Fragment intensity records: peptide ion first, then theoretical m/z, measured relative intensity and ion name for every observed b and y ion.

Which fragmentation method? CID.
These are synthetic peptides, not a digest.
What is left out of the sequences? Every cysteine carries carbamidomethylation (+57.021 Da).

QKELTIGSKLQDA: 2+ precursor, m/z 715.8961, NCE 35
671.372 1.00 <b12(2+)>, 613.859 0.37 <b11(2+)>, 587.819 0.23 <y11(2+)>, 499.287 0.21 <b4>, 932.505 0.20 <y9>, 831.457 0.15 <y8>, 985.568 0.15 <b9>, 574.320 0.14 <y5>
600.335 0.11 <b5>, 661.352 0.11 <y6>, 857.473 0.10 <b8>, 1098.652 0.10 <b10>, 331.179 0.08 <y6(2+)>, 651.867 0.07 <y12(2+)>, 549.830 0.06 <b10(2+)>, 386.203 0.05 <b3>
446.225 0.05 <y4>, 333.140 0.04 <y3>, 357.213 0.03 <b6(2+)>, 493.287 0.03 <b9(2+)>, 770.441 0.03 <b7>, 416.232 0.02 <y8(2+)>, 429.240 0.02 <b8(2+)>, 1045.589 0.01 <y10>

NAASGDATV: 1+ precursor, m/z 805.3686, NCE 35
688.290 1.00 <b8>, 549.251 0.39 <y6>, 587.242 0.39 <b7>, 620.289 0.34 <y7>, 516.205 0.21 <b6>, 462.219 0.05 <y5>, 691.326 0.04 <y8>, 257.124 0.02 <b3>
344.156 0.02 <b4>, 401.178 0.02 <b5>

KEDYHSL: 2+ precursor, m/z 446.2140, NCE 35
380.667 1.00 <b6(2+)>, 673.294 0.44 <b5>, 763.326 0.44 <y6>, 373.172 0.34 <b3>, 219.134 0.30 <y2>, 337.151 0.27 <b5(2+)>, 519.256 0.22 <y4>, 634.283 0.16 <y5>
356.193 0.11 <y3>, 760.326 0.06 <b6>, 536.235 0.05 <b4>, 382.167 0.04 <y6(2+)>, 132.102 0.03 <y1>, 258.145 0.03 <b2>, 260.132 0.02 <y4(2+)>, 317.645 0.01 <y5(2+)>

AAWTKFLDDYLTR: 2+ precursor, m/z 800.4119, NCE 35
1042.520 1.00 <y8>, 667.341 0.60 <y5>, 552.314 0.42 <y4>, 895.452 0.41 <y7>, 729.375 0.38 <y11(2+)>, 933.483 0.34 <b8>, 782.368 0.31 <y6>, 1170.615 0.23 <y9>
636.335 0.20 <y10(2+)>, 705.372 0.18 <b6>, 1048.510 0.17 <b9>, 430.208 0.15 <b4>, 585.811 0.14 <y9(2+)>, 1271.663 0.13 <y10>, 818.456 0.09 <b7>, 558.303 0.05 <b5>
764.893 0.05 <y12(2+)>, 329.161 0.04 <b3>, 389.251 0.03 <y3>, 276.167 0.02 <y2>, 713.356 0.02 <b12(2+)>, 1211.573 0.02 <b10>, 1324.657 0.02 <b11>, 1425.705 0.02 <b12>
606.290 0.01 <b10(2+)>

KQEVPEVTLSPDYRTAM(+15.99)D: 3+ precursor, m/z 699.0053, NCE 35
984.409 1.00 <y8>, 556.303 0.80 <b10(2+)>, 492.708 0.52 <y8(2+)>, 907.968 0.45 <b16(2+)>, 485.272 0.38 <b4>, 1071.441 0.37 <y9>, 536.224 0.32 <y9(2+)>, 1111.599 0.24 <b10>
512.787 0.18 <b9(2+)>, 821.925 0.14 <b14(2+)>, 643.290 0.13 <y11(2+)>, 911.483 0.13 <b8>, 1024.567 0.12 <b9>, 456.245 0.11 <b8(2+)>, 609.266 0.10 <y5>, 805.872 0.10 <y14(2+)>
281.080 0.08 <y2>, 810.436 0.08 <b7>, 662.343 0.07 <b12(2+)>, 872.449 0.07 <b15(2+)>, 692.824 0.06 <y12(2+)>, 711.367 0.06 <b6>, 772.329 0.06 <y6>, 453.165 0.05 <y4>
582.325 0.05 <b5>, 855.406 0.05 <y15(2+)>, 887.356 0.05 <y7>, 981.485 0.05 <b17(2+)>, 1184.525 0.05 <y10>, 592.766 0.04 <y10(2+)>, 356.187 0.03 <b6(2+)>, 405.721 0.03 <b7(2+)>
257.161 0.02 <b2>, 352.117 0.02 <y3>, 444.182 0.02 <y7(2+)>, 604.830 0.02 <b11(2+)>, 743.875 0.02 <b13(2+)>, 386.203 0.01 <b3>, 757.346 0.01 <y13(2+)>